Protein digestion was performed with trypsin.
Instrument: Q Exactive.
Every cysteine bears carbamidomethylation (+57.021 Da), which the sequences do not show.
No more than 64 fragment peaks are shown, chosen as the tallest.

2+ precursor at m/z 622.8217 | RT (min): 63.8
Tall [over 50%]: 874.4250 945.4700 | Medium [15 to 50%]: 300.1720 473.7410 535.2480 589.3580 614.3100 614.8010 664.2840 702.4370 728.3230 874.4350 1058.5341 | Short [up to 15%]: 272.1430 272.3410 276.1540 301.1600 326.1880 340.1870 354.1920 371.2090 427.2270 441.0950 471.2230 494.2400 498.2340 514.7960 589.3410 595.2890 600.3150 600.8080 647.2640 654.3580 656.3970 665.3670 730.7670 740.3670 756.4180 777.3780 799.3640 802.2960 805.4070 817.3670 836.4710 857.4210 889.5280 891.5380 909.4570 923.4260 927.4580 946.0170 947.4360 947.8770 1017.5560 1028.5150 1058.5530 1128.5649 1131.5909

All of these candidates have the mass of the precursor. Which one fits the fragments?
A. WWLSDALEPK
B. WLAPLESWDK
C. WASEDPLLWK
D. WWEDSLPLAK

Chosen: B (WLAPLESWDK).

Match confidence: near certain, 99%
Peaks accounted for: 300.1720 (b(2)); 340.1870 (int PLE); 371.2090 (b(3)); 535.2480 (y(4)); 614.3100 (precursor-NH3++); 647.2640 (y(5)-NH3); 728.3230 (int PLESWD); 777.3780 (y(6)); 874.4350 (y(7)); 927.4580 (y(8)-H2O); 945.4700 (y(8)); 1058.5530 (y(9))